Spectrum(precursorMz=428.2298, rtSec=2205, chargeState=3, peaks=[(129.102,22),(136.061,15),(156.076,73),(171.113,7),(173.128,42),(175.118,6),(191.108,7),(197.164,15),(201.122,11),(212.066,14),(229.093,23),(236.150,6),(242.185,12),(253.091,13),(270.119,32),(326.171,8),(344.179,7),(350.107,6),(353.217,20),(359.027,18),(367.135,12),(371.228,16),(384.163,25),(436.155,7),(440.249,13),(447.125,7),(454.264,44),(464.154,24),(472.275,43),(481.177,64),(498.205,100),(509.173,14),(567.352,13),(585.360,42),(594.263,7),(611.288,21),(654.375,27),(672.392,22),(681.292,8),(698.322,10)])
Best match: KLETLSLNNNH
Match probability: 0.99
Modified residues: none | Theoretical neutral mass: 1281.6677 Da | Explained intensity: 79% | Bond coverage: 9 of 10 | Protein match: Leucine-rich repeat-containing protein 57 (LRRC57, Q8N9N7) | Observed mass: 1281.668 Da | Specificity: one end was not made by the enzyme | Residues the ladder does not order: K1-L2
Marked peaks: {"y(1) +H": 156.076, "y(2) +N": 270.119, "y(3) +N": 384.163, "y(4) +N": 498.205, "y(5) +L": 611.288, "y(6) +S": 698.322, "b(2) +KL": 242.185, "b(3) +E": 371.228, "b(4) +T": 472.275, "b(5) +L": 585.360, "b(6) +S": 672.392, "y(2)-NH3": 253.091, "y(3)-NH3": 367.135, "y(4)-NH3": 481.177, "y(5)-NH3": 594.263, "y(6)-NH3": 681.292, "b(3)-H2O": 353.217, "b(4)-H2O": 454.264, "b(5)-H2O": 567.352, "b(6)-H2O": 654.375, "int(LS-CO)": 173.128, "int(LS)": 201.122, "int(NN)": 229.093, "int(LET-H2O)": 326.171, "int(LET)": 344.179}

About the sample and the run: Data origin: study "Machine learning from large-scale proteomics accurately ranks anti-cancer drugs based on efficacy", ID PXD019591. In terms of species, the sample is from Homo sapiens. Conditions of this sample: material: cancer cell line. Protein cleavage by trypsin. These spectra were measured on Q Exactive Plus.